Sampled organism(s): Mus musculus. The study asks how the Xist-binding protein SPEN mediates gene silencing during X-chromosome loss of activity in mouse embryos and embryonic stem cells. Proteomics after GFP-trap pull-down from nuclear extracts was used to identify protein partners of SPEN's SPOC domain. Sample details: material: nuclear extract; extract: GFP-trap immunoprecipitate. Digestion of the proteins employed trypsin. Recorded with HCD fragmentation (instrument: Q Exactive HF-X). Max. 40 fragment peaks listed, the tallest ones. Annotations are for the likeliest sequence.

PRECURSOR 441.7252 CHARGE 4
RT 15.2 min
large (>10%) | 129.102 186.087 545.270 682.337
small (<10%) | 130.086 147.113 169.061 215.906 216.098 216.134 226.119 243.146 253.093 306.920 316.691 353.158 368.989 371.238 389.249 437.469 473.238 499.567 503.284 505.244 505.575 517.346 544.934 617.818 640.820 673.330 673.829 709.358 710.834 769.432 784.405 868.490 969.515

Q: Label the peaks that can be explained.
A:
- y1 +K, 147.113
- y3 +NK, 389.249
- y4 +K, 517.346
- y5^2+ +D, 316.691
- y6 +H, 769.432
- y8^2+ +HV, 503.284
- y10^2+ +ND, 617.818
- y11^2+ +E, 682.337
- b2 +SK, 216.134
- y1-18, 129.102
- y1-17, 130.086
- y3-18, 371.238
- y11-18^2+, 673.330
- y11-17^2+, 673.829
- precursor-17^4+, 437.469

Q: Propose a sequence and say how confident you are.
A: SKGQENDHVHDKNKK
Conf.: 0.99

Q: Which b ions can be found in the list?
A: b2.

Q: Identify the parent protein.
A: Peptidyl-prolyl cis-trans isomerase G (Ppig, A2AR02), residues 723 to 737.

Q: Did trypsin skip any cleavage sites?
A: 3 found, after K2, K12 and K14.

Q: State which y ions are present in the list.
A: y1, y3, y4, y5, y6, y8, y10 and y11.